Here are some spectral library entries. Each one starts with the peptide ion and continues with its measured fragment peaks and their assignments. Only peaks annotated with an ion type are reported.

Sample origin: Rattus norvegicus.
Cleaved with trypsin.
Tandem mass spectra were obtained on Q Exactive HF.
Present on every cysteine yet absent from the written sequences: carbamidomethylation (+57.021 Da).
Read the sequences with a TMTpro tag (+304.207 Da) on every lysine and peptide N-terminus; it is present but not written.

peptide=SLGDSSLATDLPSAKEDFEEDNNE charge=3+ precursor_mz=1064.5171
120.081	6	Imm-F
230.077	5	internal-DN
245.077	7	y2-17
262.103	11	y2
270.108	10	internal-ATD-18
288.119	6	internal-ATD
305.214	10	intact tag
359.120	6	y3-17
392.246	14	b1
474.146	5	y4-17
505.330	16	b2
562.352	13	b3
603.188	4	y5-17
677.379	57	b4
688.431	14	internal-PSAK
746.403	17	b5-18
764.411	27	b5
817.475	12	internal-PSAKE
823.447	11	a6
833.432	100	b6-18
851.443	100	b6
932.501	25	internal-PSAKED
936.532	10	a7
946.516	48	b7-18
964.527	53	b7
1035.564	43	b8
1118.601	10	b9-18
1136.612	14	b9
1233.629	18	b10-18
1251.639	62	b10
1346.713	5	b11-18
1364.724	23	b11
1572.698	4	y10
1810.798	22	y13-17
1827.820	23	y13
2024.152	4	a15
2034.137	4	b15-18
2052.148	17	b15
2181.189	10	b16
2296.217	17	b17
2443.287	5	b18
2572.330	7	b19
Chance of being right: 0.99

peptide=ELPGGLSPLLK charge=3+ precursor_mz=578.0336
155.082	5	internal-PG
157.097	6	internal-SP-28
183.113	2	internal-LS-18
183.149	37	internal-LP-28
185.092	5	internal-SP
201.123	3	internal-LS
211.144	23	internal-LP
212.103	9	internal-PGG
240.134	2	internal-GLS-18
258.145	3	internal-GLS
280.166	2	internal-LSP-18
298.176	6	internal-LSP
305.214	7	intact tag
324.228	3	internal-PLL
325.187	2	internal-LPGG
406.262	3	a1
411.261	1	internal-LSPL
412.219	4	internal-PGGLS
434.257	41	b1
451.320	81	y1
519.346	8	a2
529.331	5	b2-18
547.341	91	b2
564.404	91	y2
644.394	6	b3
677.488	35	y3
701.415	25	b4
730.441	5	a5
740.425	1	b5-18
758.437	100	b5
774.540	64	y4
843.525	12	a6
861.572	7	y5
871.520	26	b6
930.558	6	a7
940.542	30	b7-18
958.553	35	b7
1037.597	1	b8-18
Chance of being right: 0.99

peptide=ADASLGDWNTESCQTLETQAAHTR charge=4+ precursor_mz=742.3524
110.071	10	Imm-H
159.092	92	Imm-W
175.119	13	y1
198.087	5	internal-NT-18
216.098	10	internal-NT
276.167	12	y2
286.140	5	internal-LGD
289.097	5	internal-CQ
301.130	6	internal-WN
305.215	7	intact tag
348.257	5	a1
376.252	8	b1
413.226	20	y3
484.263	21	y4
491.279	28	b2
555.300	28	y5
562.316	34	b3
621.354	8	a4
631.338	58	b4-18
649.348	90	b4
683.359	23	y6
734.439	7	a5
744.422	15	b5-18
762.433	24	b5
784.407	61	y7
819.454	20	b6
895.433	13	y8-18
913.449	69	y8
916.471	6	b7-18
934.481	100	b7
1026.534	52	y9
1120.561	11	b8
1127.582	53	y10
1238.617	11	y11-17
1255.640	23	y11
1415.671	20	y12
1484.688	6	y13-18
1502.703	34	y13
1613.735	8	y14-18
1631.747	15	y14
1714.777	7	y15-18
1732.793	16	y15
1828.819	10	y16-18
1846.836	12	y16
2014.895	5	y17-18
2186.947	5	y19-18
2204.958	5	y19
Chance of being right: 0.99

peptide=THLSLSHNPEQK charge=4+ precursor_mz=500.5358
110.071	87	Imm-H
199.108	22	internal-PE-28
227.103	25	internal-PE
252.109	10	internal-HN
305.215	17	intact tag
355.161	7	internal-PEQ
394.236	8	y4-18^2+
451.320	76	y1
561.370	16	y2-18
562.352	41	y2-17
579.379	86	y2
690.411	17	y3-18
708.422	29	y3
743.437	10	b4
788.446	13	y4-17
805.474	76	y4
856.522	9	b5
919.519	6	y5
925.544	21	b6-18
943.553	29	b6
1052.616	43	a7
1062.602	29	b7-18
1080.613	40	b7
1166.662	20	a8
1176.643	14	b8-18
1194.655	100	b8
1291.708	11	b9
1392.755	9	a10
1420.750	8	b10
Chance of being right: 0.99